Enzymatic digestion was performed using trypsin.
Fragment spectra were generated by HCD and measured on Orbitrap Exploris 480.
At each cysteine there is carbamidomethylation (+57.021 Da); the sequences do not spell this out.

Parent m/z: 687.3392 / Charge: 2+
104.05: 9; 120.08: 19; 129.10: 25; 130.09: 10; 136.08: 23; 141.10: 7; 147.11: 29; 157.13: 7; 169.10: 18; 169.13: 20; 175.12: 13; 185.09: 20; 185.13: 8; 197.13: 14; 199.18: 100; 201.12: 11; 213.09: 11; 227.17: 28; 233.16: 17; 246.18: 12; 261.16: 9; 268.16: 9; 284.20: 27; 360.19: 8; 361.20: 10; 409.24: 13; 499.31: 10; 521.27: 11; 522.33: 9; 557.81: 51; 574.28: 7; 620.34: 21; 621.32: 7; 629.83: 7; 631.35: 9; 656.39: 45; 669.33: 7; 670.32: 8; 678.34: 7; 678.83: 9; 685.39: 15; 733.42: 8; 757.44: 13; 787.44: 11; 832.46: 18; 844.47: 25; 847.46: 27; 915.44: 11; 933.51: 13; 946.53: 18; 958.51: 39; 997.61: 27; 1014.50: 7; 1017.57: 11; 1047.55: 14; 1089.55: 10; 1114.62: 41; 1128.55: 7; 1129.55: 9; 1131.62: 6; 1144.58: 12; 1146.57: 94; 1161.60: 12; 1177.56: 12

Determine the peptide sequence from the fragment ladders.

The neutral mass of the precursor (m/z 687.3392, 2+) is 1372.664 Da.

For the y series, read from the C-terminus and start from water plus a proton (19.018):
y1 147.11: +128.09 = K
y2 246.18: +99.07 = V
y3 409.24: +163.06 = Y
y4 522.33: +113.09 = L/I
y5 685.39: +163.06 = Y
y6 832.46: +147.07 = F
y7 933.51: +101.05 = T
y8 1047.55: +114.04 = N
y9 1161.60: +114.05 = N
How far from the last y ion to MH+? 212.07 = a mass that would fit D + P

Sequence with mass gaps: (212.07 Da)NNTFYLYVK. Each L may be isoleucine.

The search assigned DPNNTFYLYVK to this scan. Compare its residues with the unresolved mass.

212.07 = DP (calculated 212.080)
The whole peptide comes to 1372.666 Da, against 1372.664 measured.

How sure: confident
Labelled peaks:
120.08  imm(F)
129.10  y1-H2O
130.09  y1-NH3
136.08  imm(Y)
147.11  y1
185.09  a2
213.09  b2
246.18  y2
409.24  y3
522.33  y4
621.32  y10-NH3 2+
629.83  y10 2+
678.34  p-H2O 2+
678.83  p-NH3 2+
685.39  y5
832.46  y6
933.51  y7
1047.55  y8
1144.58  y9-NH3
1161.60  y9
Looks chimeric with: IIGMNSTPVVWR, charge 2, m/z 686.87; its peaks: y1 175.12, b2 227.17, b3 284.20, y2 361.20, y5 656.39, y6 757.44, y7 844.47, y8 958.51, y9 1089.55, y10 1146.57